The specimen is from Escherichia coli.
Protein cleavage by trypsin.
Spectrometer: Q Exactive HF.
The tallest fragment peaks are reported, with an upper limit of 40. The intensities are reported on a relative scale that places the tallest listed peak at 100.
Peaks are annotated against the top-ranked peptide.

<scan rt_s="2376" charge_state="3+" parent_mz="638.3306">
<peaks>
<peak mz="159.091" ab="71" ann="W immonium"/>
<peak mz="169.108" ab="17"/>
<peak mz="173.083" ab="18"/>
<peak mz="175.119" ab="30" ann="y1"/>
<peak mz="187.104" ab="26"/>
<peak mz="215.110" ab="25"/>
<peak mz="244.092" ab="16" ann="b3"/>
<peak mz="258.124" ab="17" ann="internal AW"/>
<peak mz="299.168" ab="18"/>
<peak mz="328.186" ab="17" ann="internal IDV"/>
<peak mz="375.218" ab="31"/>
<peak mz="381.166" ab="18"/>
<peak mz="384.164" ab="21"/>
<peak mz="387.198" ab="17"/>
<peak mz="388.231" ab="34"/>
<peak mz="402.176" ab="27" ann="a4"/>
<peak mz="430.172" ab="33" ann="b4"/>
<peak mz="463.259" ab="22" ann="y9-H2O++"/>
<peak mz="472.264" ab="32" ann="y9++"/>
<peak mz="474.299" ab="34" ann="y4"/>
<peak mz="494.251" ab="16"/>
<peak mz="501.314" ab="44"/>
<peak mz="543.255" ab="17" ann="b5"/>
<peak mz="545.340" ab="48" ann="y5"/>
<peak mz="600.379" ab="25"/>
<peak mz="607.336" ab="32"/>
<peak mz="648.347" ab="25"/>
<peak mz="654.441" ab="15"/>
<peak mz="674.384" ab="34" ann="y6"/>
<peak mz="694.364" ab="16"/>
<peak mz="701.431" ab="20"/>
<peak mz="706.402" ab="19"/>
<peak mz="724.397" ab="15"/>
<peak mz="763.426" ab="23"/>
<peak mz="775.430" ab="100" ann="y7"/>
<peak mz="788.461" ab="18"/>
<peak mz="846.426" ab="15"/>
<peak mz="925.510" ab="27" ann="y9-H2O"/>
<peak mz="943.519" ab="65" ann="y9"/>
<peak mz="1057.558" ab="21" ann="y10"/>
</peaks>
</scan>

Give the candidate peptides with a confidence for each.
* GDAWIDVVNPATEAVISR | 0.99

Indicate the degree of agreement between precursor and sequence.
theoretical_mz=638.3303; error=+0.5 ppm.

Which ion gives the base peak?
What appears at m/z 775.430 is y7, namely the last 7 residues (TEAVISR), charge 1+.